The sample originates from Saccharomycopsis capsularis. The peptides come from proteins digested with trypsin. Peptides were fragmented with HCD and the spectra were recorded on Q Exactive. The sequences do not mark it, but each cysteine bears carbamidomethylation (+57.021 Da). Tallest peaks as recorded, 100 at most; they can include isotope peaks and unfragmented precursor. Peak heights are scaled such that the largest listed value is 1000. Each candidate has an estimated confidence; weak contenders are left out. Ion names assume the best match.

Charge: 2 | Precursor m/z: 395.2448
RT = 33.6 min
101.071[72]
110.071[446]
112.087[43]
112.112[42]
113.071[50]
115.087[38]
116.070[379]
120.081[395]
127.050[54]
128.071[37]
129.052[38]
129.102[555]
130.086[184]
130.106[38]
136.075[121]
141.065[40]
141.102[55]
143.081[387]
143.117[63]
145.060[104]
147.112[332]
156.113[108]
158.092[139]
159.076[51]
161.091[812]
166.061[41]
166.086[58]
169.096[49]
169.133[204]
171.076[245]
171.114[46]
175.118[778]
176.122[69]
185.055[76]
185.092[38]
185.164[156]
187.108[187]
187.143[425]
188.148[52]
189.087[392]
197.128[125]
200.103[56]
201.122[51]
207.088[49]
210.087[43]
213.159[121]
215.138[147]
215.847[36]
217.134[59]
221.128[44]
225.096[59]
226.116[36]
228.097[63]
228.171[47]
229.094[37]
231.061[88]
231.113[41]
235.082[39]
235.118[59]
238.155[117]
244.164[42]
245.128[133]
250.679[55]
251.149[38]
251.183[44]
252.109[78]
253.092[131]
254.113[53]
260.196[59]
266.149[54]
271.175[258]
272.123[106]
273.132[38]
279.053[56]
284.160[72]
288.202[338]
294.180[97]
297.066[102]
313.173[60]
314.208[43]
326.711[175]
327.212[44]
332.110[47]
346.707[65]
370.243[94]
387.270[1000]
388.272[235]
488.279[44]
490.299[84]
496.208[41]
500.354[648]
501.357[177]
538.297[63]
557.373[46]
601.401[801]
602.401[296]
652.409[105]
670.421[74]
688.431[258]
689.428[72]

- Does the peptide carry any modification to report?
  No, there is none to report.

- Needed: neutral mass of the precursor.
  First m/z − 1.00728, then × 2: 788.475 Da.

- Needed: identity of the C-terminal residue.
  It is arginine (R).

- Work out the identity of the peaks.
  y1 +R (175.118), y2 +L (288.202), y3 +V (387.270), y4 +I (500.354), y4^2 (250.679), y5 +T (601.401), y6 +S (688.431), b2 +TS (189.087), y1-NH3 (158.092), y2-NH3 (271.175), y3-NH3 (370.243), y6-H2O (670.421), b2-H2O (171.076), b3-H2O (272.123), a2 (161.091), int(IV-CO) (185.164), int(TI-CO) (187.143), int(TI-H2O) (197.128), int(IV) (213.159), int(TI) (215.138), int(TIV) (314.208), imm. R-NH3 (112.087), y1 13C (176.122), int(TI-CO) 13C (188.148), y3 13C (388.272), y4 13C (501.357), y5 13C (602.401)

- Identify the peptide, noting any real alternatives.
  1. TSTIVLR (0.99)